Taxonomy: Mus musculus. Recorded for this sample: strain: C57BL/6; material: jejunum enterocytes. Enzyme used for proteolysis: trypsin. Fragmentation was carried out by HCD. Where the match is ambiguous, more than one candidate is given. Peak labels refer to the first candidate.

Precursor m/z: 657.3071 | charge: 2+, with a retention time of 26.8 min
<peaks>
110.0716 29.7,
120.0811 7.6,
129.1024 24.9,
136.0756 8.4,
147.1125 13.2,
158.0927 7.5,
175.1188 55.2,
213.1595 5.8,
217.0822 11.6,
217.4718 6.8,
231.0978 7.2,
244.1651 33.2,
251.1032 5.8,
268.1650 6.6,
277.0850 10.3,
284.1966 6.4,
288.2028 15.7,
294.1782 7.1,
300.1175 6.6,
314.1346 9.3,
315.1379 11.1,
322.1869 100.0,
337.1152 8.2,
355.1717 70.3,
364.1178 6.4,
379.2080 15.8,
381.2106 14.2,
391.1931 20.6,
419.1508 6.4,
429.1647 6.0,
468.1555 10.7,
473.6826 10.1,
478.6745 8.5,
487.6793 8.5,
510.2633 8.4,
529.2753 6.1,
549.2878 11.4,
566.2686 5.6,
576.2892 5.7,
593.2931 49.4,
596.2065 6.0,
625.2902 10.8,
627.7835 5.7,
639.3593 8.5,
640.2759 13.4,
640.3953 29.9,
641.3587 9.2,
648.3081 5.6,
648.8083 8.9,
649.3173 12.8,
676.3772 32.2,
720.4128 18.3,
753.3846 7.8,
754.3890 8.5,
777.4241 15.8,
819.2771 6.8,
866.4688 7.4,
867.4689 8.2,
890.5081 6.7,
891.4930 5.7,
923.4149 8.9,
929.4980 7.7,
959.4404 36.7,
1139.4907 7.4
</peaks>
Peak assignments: -
Top candidate: unassigned